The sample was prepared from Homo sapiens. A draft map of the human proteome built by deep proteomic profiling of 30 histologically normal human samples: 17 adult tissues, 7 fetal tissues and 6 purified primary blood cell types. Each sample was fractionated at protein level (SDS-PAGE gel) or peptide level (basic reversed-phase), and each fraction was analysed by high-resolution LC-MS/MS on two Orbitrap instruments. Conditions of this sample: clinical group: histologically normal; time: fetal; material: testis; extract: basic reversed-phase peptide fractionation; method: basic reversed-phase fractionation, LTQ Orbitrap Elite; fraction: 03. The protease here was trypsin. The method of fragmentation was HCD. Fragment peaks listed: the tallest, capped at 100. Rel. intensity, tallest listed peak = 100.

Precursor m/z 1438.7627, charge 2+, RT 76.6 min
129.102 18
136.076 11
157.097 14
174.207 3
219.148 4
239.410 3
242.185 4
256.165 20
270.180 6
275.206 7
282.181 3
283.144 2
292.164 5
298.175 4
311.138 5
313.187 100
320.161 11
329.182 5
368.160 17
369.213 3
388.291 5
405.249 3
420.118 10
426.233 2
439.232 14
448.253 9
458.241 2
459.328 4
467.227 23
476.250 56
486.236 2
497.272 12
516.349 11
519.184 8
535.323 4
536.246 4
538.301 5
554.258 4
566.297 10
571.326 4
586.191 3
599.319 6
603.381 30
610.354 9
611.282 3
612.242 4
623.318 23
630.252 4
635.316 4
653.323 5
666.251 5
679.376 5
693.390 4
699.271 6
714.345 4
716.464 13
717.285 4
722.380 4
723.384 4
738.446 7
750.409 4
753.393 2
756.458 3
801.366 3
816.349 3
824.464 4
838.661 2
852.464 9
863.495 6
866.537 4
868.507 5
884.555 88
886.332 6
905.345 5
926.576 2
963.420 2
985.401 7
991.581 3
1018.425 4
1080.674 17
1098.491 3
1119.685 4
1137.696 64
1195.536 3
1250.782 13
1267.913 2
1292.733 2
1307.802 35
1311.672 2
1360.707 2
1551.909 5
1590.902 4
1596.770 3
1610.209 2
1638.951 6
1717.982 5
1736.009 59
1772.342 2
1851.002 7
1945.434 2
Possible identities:
1. [Carbamyl]-IVGYFVSGC[Carbamidomethyl]DPSIMGIGPVPAISGALKK: high
Mods: carbamylation on the N-terminus and carbamidomethylation on C9
Precursor error: +4.6 ppm
Explained intensity: 74%
Species: Homo sapiens
Stretches of unproven order: S7-D10, S12-M14, P18-V19, P20-A21
Ion assignments: 275.206 y2, 388.291 y3, 459.328 y4, 516.349 y5, 603.381 y6, 716.464 y7, 884.555 y9, 1080.674 y11, 1137.696 y12, 1250.782 y13, 1307.802 y14, 1638.951 y17, 1736.009 y18, 868.507 y18^2, 1360.707 y27^2, 157.097 b1, 256.165 b2, 313.187 b3, 476.250 b4, 623.318 b5, 722.380 b6, 866.537 y9-H2O, 1119.685 y12-H2O, 458.241 b4-H2O, 129.102 a1, 448.253 a4, 242.185 int(LK), 282.181 int(PAI), 283.144 int(YF-CO), 298.175 int(PSI), 311.138 int(YF), 320.161 int(VGY), 329.182 int(AISG), 368.160 int(GYF), 369.213 int(PAIS), 420.118 int(SGC[Carbamidomethyl]D), 426.233 int(PAISG), 467.227 int(VGYF), 486.236 int(PSIMG), 497.272 int(PAISGA), 599.319 int(PSIMGI), 136.076 imm Y